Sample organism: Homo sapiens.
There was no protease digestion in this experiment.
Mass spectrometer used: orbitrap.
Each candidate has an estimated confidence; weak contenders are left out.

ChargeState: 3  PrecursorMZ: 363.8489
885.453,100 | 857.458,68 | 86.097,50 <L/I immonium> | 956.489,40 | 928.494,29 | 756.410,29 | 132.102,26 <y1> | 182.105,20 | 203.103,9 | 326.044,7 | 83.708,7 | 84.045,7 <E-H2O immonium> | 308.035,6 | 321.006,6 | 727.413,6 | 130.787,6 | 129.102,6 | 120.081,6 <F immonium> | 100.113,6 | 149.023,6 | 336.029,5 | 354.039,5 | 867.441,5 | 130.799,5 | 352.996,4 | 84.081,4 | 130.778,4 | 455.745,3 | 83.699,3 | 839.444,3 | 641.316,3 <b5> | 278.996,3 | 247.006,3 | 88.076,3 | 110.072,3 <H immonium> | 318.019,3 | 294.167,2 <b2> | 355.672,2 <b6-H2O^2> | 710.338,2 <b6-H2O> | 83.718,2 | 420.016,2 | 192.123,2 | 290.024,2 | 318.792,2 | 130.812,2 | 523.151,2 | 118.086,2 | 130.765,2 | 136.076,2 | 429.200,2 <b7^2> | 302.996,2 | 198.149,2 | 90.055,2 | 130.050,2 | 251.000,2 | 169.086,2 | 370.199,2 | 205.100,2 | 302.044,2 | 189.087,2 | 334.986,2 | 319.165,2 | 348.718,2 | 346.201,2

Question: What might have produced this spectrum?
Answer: RHFAESETL
Assignment confidence: 0.90
Alternative assignments: -

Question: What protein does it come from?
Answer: AT-rich interactive domain-containing protein 4B (ARID4B, Q4LE39), residues 112 to 120; it is shared, with other genes numbering 1.

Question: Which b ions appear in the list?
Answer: b2, b5 and b7.